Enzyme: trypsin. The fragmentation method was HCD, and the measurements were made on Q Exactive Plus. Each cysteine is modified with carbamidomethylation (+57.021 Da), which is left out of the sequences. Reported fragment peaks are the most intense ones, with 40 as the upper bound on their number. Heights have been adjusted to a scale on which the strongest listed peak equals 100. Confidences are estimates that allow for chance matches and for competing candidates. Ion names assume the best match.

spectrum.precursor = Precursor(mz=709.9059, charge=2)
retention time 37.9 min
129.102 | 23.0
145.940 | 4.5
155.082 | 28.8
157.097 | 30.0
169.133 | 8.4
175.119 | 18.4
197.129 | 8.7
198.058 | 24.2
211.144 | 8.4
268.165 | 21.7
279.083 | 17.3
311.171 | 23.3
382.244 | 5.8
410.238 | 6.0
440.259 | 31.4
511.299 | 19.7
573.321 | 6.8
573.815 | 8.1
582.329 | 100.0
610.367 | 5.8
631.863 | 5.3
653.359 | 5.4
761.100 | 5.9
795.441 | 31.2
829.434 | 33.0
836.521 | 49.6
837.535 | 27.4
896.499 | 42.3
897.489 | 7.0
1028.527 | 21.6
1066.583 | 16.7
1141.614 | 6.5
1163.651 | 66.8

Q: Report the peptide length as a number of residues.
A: Peptide length = 15 residues.

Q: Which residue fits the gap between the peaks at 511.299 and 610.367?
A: For a gap of 99.068, the match is valine (V), with residue mass 99.068.

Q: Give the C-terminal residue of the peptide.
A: Arginine, R.

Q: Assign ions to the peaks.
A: 175.119 is y1 +R | 440.259 is y4 +PAP | 511.299 is y5 +A | 610.367 is y6 +V | 795.441 is y8 +GQ | 896.499 is y9 +T | 1163.651 is y12 +PGL | 582.329 is y12 2+ | 631.863 is y13 2+ +V | 157.097 is b2 +GV | 410.238 is b5 +VPG | 573.321 is y12-H2O 2+ | 573.815 is y12-NH3 2+ | 129.102 is a2 | 382.244 is a5 | 155.082 is PG internal | 169.133 is VP-CO internal | 197.129 is VP internal | 268.165 is PGL internal

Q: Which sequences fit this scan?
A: GVVPGLTGQVAPAPR [90%]